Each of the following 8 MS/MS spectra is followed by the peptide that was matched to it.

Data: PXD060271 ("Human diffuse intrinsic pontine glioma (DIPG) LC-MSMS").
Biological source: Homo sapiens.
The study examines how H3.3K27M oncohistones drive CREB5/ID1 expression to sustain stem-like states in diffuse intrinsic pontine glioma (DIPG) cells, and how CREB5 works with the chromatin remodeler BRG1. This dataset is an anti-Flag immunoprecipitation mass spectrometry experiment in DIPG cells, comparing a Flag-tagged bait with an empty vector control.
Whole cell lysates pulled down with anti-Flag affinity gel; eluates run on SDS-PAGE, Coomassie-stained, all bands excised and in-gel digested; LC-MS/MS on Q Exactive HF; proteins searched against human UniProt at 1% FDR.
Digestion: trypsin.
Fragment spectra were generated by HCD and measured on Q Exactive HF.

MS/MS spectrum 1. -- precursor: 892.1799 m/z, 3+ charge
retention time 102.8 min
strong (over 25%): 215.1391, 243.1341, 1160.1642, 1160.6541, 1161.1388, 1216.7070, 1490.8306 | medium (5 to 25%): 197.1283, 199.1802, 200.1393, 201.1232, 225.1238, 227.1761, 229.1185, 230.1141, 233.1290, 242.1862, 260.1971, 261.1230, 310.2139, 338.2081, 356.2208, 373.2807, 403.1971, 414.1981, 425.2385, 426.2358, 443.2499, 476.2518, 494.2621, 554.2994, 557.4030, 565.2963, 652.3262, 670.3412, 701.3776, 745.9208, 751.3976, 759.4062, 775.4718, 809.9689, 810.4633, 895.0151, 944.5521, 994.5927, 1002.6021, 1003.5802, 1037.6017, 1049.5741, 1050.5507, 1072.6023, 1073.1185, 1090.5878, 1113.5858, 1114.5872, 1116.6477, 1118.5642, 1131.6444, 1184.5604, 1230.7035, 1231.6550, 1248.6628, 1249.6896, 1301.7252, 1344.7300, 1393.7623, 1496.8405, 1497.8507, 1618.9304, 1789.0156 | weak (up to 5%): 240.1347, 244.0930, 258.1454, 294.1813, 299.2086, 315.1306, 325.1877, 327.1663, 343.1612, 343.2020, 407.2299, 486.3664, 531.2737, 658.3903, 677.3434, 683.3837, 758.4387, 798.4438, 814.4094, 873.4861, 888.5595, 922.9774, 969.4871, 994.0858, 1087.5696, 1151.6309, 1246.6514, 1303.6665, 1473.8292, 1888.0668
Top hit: EIISSASVVGLKPYVENIW(diox)ALLLK
Reliability: probable
Share of listed intensity explained: 66%
Order taken from the database: E1-I2, G10-L11, L23-K24
Assignments:
- y12, 1490.8306
- a2, 215.1391
- b2, 243.1341
- y21(2+), 1160.1642
- y22(2+), 1216.7070
- y16(2+), 944.5521
- internal IS, 201.1232
- b3-H2O, 338.2081
- y18(2+), 1037.6017
- y9, 1131.6444
- y20(2+), 1116.6477
- b4-H2O, 425.2385
- internal II-CO, 199.1802
- y15(2+), 895.0151
- y13(2+) M+1, 810.4633
- b2-H2O, 225.1238
- internal II, 227.1761
- y15, 1789.0156
- y2, 260.1971
- y6, 775.4718
- y19(2+), 1073.1185
- y13, 1618.9304
- y13(2+), 809.9689
- y12(2+), 745.9208
- y8, 1002.6021
- y10, 1230.7035
- b3, 356.2208
- y17(2+) M+1, 994.5927
- y3, 373.2807
- y2-H2O, 242.1862
- y5, 557.4030
- internal PY, 261.1230
- y11, 1393.7623
- b7-H2O, 670.3412
- b19-H2O(2+), 1050.5507
- internal IW(diox)A, 403.1971
- b4, 443.2499
- internal VE, 229.1185
- internal PY-CO, 233.1290
- y6-NH3, 758.4387
- internal ASV-H2O, 240.1347
- internal VEN, 343.1612
- internal EN, 244.0930
- internal GLK, 299.2086
- y17(2+), 994.0858
- y16, 1888.0668
- internal ASV, 258.1454
- b21(2+), 1151.6309
- y4, 486.3664
- y7, 888.5595

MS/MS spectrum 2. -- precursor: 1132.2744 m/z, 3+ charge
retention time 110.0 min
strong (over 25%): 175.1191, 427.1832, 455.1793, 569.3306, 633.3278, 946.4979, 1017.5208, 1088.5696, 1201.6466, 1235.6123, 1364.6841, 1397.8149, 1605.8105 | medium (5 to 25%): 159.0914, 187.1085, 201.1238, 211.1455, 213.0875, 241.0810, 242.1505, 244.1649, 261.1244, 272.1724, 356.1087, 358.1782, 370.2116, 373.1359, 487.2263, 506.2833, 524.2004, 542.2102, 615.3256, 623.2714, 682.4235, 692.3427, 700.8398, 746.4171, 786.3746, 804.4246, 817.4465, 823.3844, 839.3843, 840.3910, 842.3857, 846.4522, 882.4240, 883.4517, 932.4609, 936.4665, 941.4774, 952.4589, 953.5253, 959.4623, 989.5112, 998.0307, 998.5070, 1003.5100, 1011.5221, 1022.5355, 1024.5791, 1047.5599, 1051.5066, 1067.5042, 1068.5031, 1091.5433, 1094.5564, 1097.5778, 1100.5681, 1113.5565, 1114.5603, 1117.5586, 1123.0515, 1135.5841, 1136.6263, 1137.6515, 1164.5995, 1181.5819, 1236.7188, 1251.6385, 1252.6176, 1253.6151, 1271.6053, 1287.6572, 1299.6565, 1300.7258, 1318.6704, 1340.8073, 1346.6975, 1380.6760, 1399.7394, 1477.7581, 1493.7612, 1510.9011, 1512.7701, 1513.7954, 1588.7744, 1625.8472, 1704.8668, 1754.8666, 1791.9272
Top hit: KNSVWTQDGPSAQILQQLVVLAAEALPM(ox)LEK picked at isotope +1
Reliability: probable
Also possible: KNSVWTQDGPSAQILQ(deam)QLVVLAAEALPM(ox)LEK (unlikely)
The 1 Da shift has two readings: isotope or deamidation.
Share of listed intensity explained: 34%
Order taken from the database: K1-W5, T6-D8, G9-A12, Q13-I14, P27-K31
Assignments under the best match:
- y5, 633.3278
- y10, 1088.5696
- y5-CH4SO, 569.3306
- y9, 1017.5208
- y11, 1201.6466
- y8, 946.4979
- y12, 1300.7258
- y6, 746.4171
- b17(2+), 941.4774
- y7, 817.4465
- b18-NH3(2+), 989.5112
- b14, 1512.7701
- b18(2+), 998.0307
- b8, 959.4623
- b19(2+), 1047.5599
- b15, 1625.8472
- b12-H2O, 1253.6151
- b5, 615.3256
- y12-CH4SO, 1236.7188
- b17-H2O(2+), 932.4609
- y11-CH4SO, 1137.6515
- Imm-W, 159.0914
- b12, 1271.6053
- internal LQQ, 370.2116
- b15-H2O(2+), 804.4246
- internal PM(ox)LE, 487.2263
- internal LPM(ox), 358.1782

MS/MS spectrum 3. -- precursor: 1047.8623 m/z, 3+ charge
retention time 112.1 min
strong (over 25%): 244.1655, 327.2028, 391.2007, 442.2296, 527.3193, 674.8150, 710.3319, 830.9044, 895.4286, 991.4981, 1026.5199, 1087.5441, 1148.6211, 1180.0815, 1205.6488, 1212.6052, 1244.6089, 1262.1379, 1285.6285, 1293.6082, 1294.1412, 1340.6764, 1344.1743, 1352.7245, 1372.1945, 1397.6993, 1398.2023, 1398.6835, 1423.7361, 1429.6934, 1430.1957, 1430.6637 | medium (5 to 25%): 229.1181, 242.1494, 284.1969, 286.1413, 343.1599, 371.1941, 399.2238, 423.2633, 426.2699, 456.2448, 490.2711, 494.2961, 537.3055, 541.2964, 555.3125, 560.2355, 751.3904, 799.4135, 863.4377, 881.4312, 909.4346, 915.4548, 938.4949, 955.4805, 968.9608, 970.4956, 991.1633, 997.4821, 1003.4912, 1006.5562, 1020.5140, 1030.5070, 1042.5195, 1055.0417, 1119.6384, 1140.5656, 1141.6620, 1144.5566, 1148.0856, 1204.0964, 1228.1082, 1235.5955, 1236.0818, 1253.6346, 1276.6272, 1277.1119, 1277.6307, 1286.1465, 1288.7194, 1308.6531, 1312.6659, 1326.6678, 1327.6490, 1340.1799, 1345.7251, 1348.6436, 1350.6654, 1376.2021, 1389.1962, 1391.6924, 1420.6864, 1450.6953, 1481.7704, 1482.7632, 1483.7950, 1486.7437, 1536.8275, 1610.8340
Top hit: GLIDGVVEADLVEALQEFGPISYVVVM(ox)PK, carrying a calcium ion in place of two protons (+37.947 Da) at an undetermined site
Reliability: probable
Assignments:
- y26(2+) M+1, 1430.1957
- y23(2+), 1294.1412
- y26-CH4SO(2+) M+1, 1398.2023
- y2, 244.1655
- y22(2+), 1244.6089
- y26(2+), 1429.6934
- y23-CH4SO(2+), 1262.1379
- y25(2+), 1372.1945
- y11, 1205.6488
- y27(3+) M+1, 991.4981
- internal ALQE, 442.2296
- y25-CH4SO(2+) M+1, 1340.6764
- y12, 1352.7245
- y22-CH4SO(2+), 1212.6052
- y26-CH4SO(2+), 1397.6993
- y23-NH3(2+), 1285.6285
- y3-CH4SO, 327.2028
- y21(2+), 1180.0815
- a6, 527.3193
- y3, 391.2007
- y8, 938.4949
- y22-H2O(2+), 1235.5955
- b6, 555.3125
- y18(2+), 1030.5070
- b3, 284.1969
- y26-H2O(2+), 1420.6864
- y13 M+1, 1482.7632
- b4, 399.2238
- y4, 490.2711
- y20(2+), 1144.5566
- y25-CH4SO(2+), 1340.1799
- y21-CH4SO(2+), 1148.0856
- y22-NH3(2+), 1236.0818
- y11-CH4SO, 1141.6620
- y27(3+), 991.1633
- y13, 1481.7704
- y4-CH4SO, 426.2699
- b5, 456.2448
- internal LQE, 371.1941
- b13, 1348.6436
- internal IDG, 286.1413
- b6-H2O, 537.3055

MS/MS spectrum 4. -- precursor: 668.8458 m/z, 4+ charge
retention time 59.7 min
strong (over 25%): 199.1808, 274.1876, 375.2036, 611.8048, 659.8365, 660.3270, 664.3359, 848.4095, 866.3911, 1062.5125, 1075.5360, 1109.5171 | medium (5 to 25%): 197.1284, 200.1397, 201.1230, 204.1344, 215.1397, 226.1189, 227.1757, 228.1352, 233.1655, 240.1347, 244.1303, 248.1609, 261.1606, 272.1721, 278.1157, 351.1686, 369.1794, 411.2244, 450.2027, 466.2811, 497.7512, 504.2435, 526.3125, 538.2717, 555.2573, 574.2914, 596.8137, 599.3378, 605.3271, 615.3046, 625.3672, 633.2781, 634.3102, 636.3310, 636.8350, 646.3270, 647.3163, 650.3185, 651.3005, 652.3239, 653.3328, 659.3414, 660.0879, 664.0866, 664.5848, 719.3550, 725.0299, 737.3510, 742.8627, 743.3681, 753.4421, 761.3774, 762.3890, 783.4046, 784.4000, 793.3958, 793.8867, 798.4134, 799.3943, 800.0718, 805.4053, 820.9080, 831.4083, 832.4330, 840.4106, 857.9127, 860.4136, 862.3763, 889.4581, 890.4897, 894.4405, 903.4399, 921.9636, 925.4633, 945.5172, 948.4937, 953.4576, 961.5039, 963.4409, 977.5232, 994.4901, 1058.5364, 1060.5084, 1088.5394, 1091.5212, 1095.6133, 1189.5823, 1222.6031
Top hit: EKELESIKETYENTSHQVHTLR picked at isotope +1
Reliability: confident
Share of listed intensity explained: 19%
Order taken from the database: L4-I7, Y11-E12, N13-T14, H19-R22
Assignments:
- precursor-NH3(4+), 664.3359
- y19(3+), 762.3890
- b2-H2O, 240.1347
- y20(3+), 805.4053
- y13(2+), 793.3958
- y14(2+), 857.9127
- precursor-NH3(4+) M+1, 664.5848
- precursor-H2O(4+), 664.0866
- y6, 753.4421
- y15(2+), 921.9636
- y4, 526.3125
- y5, 625.3672
- y12(2+) M+1, 743.3681
- y12(2+), 742.8627
- y7, 890.4897
- y11-H2O(2+), 652.3239
- y10(2+), 596.8137
- y21(4+), 636.3310
- b3-H2O, 369.1794
- y8, 977.5232

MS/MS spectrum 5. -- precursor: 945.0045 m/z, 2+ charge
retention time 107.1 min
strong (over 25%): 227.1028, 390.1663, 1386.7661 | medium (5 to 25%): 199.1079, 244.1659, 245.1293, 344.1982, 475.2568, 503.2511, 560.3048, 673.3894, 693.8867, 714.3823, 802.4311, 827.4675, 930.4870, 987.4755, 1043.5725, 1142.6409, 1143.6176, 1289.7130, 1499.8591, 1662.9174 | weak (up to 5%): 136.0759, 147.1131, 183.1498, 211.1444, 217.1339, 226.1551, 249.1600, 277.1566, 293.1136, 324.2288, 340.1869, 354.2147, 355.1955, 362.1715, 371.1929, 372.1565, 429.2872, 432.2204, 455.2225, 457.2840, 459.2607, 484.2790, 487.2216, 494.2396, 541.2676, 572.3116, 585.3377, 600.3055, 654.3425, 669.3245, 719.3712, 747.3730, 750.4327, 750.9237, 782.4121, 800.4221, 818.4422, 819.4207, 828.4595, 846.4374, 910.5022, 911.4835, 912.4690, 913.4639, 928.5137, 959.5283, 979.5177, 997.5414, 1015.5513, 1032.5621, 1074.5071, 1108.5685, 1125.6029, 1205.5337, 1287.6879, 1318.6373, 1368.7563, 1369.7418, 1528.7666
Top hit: PEYLPFVLQEITSQPK
Reliability: confident
Share of listed intensity explained: 85%
Order taken from the database: P1-E2, S13-Q14
Assignments:
- y12, 1386.7661
- b3, 390.1663
- b2, 227.1028
- a4, 475.2568
- y9, 1043.5725
- b4, 503.2511
- a2, 199.1079
- y2, 244.1659
- y8, 930.4870
- y10, 1142.6409
- internal PFVLQE, 714.3823
- y11, 1289.7130
- internal PFV, 344.1982
- y7, 802.4311
- y13, 1499.8591
- y5, 560.3048
- y12(2+), 693.8867
- internal PF, 245.1293
- y14, 1662.9174
- y6, 673.3894
- internal PFVLQ, 585.3377
- y12-NH3, 1369.7418
- b7, 846.4374
- internal LPFV, 457.2840
- Imm-Y, 136.0759
- b6, 747.3730
- y8-NH3, 913.4639
- internal LP, 211.1444
- b5, 600.3055
- y4, 459.2607
- y13(2+), 750.4327
- internal PF-CO, 217.1339
- a7, 818.4422
- internal LP-CO, 183.1498
- internal YL-CO, 249.1600
- y3-NH3, 355.1955
- a5, 572.3116
- y12-H2O, 1368.7563
- internal EY, 293.1136
- y3-H2O, 354.2147
- y2-H2O, 226.1551
- internal LQE, 371.1929
- b8, 959.5283
- a3, 362.1715
- internal LQEI, 484.2790
- y1, 147.1131
- internal YL, 277.1566
- b3-H2O, 372.1565

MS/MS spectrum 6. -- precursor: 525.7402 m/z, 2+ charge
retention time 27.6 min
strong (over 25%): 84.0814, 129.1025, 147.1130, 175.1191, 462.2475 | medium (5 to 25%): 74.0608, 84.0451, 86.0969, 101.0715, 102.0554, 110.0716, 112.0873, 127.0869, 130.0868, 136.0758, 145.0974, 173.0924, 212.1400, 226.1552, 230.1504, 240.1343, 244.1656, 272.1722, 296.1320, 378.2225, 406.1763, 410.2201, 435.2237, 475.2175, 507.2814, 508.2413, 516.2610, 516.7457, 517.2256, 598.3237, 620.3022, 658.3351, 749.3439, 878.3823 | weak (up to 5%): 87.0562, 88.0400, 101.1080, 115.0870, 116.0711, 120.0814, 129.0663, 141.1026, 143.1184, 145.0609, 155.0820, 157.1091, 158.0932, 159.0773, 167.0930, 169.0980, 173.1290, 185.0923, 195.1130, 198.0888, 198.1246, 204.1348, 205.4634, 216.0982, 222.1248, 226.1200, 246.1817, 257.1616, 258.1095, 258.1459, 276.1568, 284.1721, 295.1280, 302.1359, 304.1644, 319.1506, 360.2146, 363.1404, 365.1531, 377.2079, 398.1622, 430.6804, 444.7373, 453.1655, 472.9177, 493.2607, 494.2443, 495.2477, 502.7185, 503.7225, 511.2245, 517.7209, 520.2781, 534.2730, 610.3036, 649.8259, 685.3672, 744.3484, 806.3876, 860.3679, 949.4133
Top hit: TAEEPPQEK with a sodium ion in place of a proton (+21.982 Da) (unlocalised)
Reliability: probable
Assignments:
- y1-H2O, 129.1025
- Imm-K-NH3, 84.0814
- y1, 147.1130
- a1, 74.0608
- a2, 145.0974
- b2, 173.0924
- Imm-E, 102.0554
- Imm-E-H2O, 84.0451
- y1-NH3, 130.0868
- precursor-NH3(2+), 517.2256
- Imm-Q, 101.0715
- y7, 878.3823
- y8(2+), 475.2175
- y5, 598.3237
- y6, 749.3439
- b4, 453.1655
- y2-H2O, 258.1459
- Imm-K, 101.1080
- b2-H2O, 155.0820
- b3, 302.1359
- y7-H2O, 860.3679
- y8, 949.4133
- y2, 276.1568

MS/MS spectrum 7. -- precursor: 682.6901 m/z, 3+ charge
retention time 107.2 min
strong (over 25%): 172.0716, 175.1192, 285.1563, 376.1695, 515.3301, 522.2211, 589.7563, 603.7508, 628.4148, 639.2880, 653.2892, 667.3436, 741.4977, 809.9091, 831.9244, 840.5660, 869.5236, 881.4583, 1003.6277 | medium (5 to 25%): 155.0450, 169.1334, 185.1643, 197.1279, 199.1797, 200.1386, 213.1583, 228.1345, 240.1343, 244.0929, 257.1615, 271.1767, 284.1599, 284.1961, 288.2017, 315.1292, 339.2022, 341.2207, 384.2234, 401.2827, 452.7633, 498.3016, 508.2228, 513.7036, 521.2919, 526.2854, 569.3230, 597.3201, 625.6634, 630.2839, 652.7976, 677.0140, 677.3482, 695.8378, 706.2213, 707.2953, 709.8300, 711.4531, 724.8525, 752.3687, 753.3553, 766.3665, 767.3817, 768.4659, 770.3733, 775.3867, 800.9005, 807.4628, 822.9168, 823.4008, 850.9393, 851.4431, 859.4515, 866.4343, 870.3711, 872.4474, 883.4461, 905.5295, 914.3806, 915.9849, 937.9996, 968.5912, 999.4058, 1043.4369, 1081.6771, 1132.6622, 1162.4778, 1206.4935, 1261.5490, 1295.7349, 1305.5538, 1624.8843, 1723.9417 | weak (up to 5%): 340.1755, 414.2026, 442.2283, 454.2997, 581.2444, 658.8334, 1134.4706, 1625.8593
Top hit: GNIVLTDYEYVILNILR with a calcium ion in place of two protons (+37.947 Da) (unlocalised)
Reliability: probable
Assignments:
- y6, 741.4977
- y5, 628.4148
- y14(2+), 881.4583
- y13(2+), 831.9244
- y7, 840.5660
- b2, 172.0716
- y4, 515.3301
- y1, 175.1192
- b3, 285.1563
- y8, 1003.6277
- y12(2+), 775.3867
- y13-NH3(2+), 823.4008
- y15(2+), 937.9996
- b2-NH3, 155.0450
- b10, 1206.4935
- y11(2+), 724.8525
- y4-NH3, 498.3016
- y14-H2O(2+), 872.4474
- a3, 257.1615
- internal NI-CO, 200.1386
- internal IV-CO, 185.1643
- y13-H2O(2+), 822.9168
- y2, 288.2017
- internal ILN, 341.2207
- internal NI, 228.1345
- precursor-NH3(3+), 677.0140
- b9, 1043.4369
- y9, 1132.6622
- b4, 384.2234
- y3, 401.2827
- y2-NH3, 271.1767
- y10, 1295.7349
- b11, 1305.5538
- internal IV, 213.1583
- internal ILNI, 454.2997

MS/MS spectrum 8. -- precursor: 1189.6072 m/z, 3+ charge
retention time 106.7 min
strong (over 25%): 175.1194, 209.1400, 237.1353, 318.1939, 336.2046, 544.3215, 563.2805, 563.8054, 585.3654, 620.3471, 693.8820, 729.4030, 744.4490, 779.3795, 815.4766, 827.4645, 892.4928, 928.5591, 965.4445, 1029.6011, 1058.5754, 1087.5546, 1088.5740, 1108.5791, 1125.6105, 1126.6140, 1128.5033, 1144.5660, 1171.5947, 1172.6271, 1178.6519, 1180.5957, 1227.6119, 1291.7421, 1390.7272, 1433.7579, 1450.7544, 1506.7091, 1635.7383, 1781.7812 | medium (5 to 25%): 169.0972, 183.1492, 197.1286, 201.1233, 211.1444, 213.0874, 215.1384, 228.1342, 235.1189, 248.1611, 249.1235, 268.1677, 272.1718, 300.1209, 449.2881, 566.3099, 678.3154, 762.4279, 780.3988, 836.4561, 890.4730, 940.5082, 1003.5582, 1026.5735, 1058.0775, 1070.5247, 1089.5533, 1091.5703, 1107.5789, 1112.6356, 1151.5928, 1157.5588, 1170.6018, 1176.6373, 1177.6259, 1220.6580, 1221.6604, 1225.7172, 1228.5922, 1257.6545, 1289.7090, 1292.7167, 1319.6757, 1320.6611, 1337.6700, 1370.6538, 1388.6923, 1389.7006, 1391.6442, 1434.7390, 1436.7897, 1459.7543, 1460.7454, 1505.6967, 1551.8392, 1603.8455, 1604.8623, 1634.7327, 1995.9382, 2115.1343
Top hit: HVVLSQDIPHIFALTLFEDYVYWTDWETK picked at isotope +1
Reliability: confident
Share of listed intensity explained: 38%
Order taken from the database: H1-V2, S5-I8, P9-H10, E18-D19, Y20-V21, W23-T24, W26-E27, T28-K29
Assignments:
- b2, 237.1353
- a2, 209.1400
- b15-H2O(2+), 827.4645
- y8, 1128.5033
- b8, 892.4928
- b10(2+), 563.8054
- y7, 965.4445
- b13(2+), 729.4030
- y13, 1781.7812
- b12(2+), 693.8820
- b3-H2O, 318.1939
- y4, 563.2805
- b10, 1126.6140
- b10-H2O, 1108.5791
- b3, 336.2046
- b19(2+), 1088.5740
- y24-H2O(2+), 1506.7091
- b11(2+), 620.3471
- y12 M+1, 1635.7383
- y5, 678.3154
- b11-H2O, 1221.6604
- y12, 1634.7327
- y21(2+), 1337.6700
- y15, 1995.9382
- b4, 449.2881
- internal PHIFA, 566.3099
- b15(2+), 836.4561
- y2, 248.1611